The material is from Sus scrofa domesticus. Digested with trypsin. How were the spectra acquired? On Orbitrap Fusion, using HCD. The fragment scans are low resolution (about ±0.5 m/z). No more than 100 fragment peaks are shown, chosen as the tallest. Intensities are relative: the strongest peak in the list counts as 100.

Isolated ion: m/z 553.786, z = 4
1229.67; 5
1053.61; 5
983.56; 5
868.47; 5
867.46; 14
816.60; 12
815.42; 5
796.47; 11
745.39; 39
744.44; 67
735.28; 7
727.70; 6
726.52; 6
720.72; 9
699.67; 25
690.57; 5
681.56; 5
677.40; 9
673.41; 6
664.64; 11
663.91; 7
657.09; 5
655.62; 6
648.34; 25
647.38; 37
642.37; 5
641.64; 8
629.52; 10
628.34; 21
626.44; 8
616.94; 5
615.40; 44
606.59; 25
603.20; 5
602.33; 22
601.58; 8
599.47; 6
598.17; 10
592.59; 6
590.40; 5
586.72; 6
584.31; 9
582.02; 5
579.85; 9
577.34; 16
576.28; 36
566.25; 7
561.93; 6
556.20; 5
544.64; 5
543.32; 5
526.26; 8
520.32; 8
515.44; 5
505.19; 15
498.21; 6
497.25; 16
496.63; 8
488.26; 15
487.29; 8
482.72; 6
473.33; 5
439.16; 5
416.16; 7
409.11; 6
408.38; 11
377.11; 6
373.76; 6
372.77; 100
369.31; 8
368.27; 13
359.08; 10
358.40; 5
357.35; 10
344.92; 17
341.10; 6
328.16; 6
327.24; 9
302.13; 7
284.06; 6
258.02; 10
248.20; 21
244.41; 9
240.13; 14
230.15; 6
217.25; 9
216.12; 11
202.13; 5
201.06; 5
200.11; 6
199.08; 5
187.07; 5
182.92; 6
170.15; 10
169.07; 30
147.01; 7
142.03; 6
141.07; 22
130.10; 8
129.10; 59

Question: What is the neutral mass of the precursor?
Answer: 2211.115 Da; that is (m/z − 1.00728) times 4.

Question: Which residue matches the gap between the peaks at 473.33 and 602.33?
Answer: That is a gap of 129.00, so it matches glutamate (E) (residue mass 129.04).

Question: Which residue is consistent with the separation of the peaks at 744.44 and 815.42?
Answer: For a gap of 70.98, the match is alanine (A), with residue mass 71.04.

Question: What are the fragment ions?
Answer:
m/z 248.20: y2
m/z 505.19: y4
m/z 576.28: y5
m/z 647.38: y6
m/z 744.44: y7
m/z 372.77: y7 2+
m/z 815.42: y8
m/z 408.38: y8 2+
m/z 983.56: y10
m/z 592.59: y12 2+
m/z 216.12: b2
m/z 416.16: b4
m/z 473.33: b5
m/z 602.33: b6
m/z 579.85: b11 2+
m/z 1229.67: b12
m/z 615.40: b12 2+
m/z 663.91: b13 2+
m/z 699.67: b14 2+
m/z 129.10: y1-H2O
m/z 230.15: y2-H2O
m/z 487.29: y4-H2O
m/z 488.26: y4-NH3
m/z 327.24: b3-H2O
m/z 584.31: b6-H2O
m/z 577.34: y5 isotope
m/z 603.20: b6 isotope
m/z 745.39: y7 isotope

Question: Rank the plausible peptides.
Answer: {"SKEAGEPTKTEAPAAPAAQETK": "very high"}

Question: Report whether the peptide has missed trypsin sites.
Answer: Yes: after K2 and K9 (2 in all).

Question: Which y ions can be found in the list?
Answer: y2, y4, y5, y6, y7, y8, y10 and y12.

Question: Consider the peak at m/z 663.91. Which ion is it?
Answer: The annotation at m/z 663.91 is b13 2+, which stands for the first 13 residues (SKEAGEPTKTEAP), charge 2+.

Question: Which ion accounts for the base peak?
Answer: The peak at m/z 372.77 belongs to y7 2+, i.e. the last 7 residues (PAAQETK), charge 2+.